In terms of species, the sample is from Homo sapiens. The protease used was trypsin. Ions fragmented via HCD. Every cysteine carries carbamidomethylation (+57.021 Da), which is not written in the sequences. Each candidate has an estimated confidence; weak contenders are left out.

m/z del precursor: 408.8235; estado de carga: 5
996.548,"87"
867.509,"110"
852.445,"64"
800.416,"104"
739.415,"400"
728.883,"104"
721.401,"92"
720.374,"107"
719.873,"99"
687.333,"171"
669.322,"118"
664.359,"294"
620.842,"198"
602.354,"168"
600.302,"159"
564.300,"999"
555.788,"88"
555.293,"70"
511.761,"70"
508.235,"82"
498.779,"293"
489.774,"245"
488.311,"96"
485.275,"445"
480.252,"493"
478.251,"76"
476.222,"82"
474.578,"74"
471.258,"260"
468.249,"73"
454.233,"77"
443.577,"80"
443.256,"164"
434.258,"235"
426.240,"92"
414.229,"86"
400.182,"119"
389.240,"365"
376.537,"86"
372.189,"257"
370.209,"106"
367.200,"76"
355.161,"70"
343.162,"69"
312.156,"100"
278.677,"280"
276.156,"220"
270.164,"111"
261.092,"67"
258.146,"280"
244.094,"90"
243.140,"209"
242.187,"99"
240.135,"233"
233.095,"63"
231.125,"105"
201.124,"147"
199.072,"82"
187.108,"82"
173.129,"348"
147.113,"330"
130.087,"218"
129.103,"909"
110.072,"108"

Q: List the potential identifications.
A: IKQDVESLMEKHNVLEK
Est. probability: 0.99

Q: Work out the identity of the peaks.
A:
mz,ion
110.072,imm(H)
129.103,y1-H2O+
130.087,y1-NH3+
147.113,y1+
173.129,int SL-CO
201.124,int SL
233.095,int ME-CO
242.187,b2+
243.140,b4++
244.094,int QD
258.146,y2-H2O+
261.092,int ME
276.156,y2+
343.162,int QDV
370.209,y6++
372.189,int KQD
376.537,y9+++
389.240,y3+
414.229,y10+++
434.258,y7++
468.249,b4-NH3+
471.258,int KQDV
480.252,b12+++
485.275,b4+
488.311,y4+
489.774,y8-H2O++
498.779,y8++
555.293,y9-H2O++
555.788,y9-NH3++
564.300,y9++
600.302,y15+++
602.354,y5+
620.842,y10++
664.359,y11++
719.873,b12++
720.374,y12-NH3++
721.401,y6-H2O+
728.883,y12++
739.415,y6+
800.416,b7+
867.509,y7+
996.548,y8+

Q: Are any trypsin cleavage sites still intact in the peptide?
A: 2 left uncut: after K2 and K11.

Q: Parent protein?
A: Coiled-coil domain-containing protein 91 (CCDC91, Q7Z6B0), residues 155 to 171.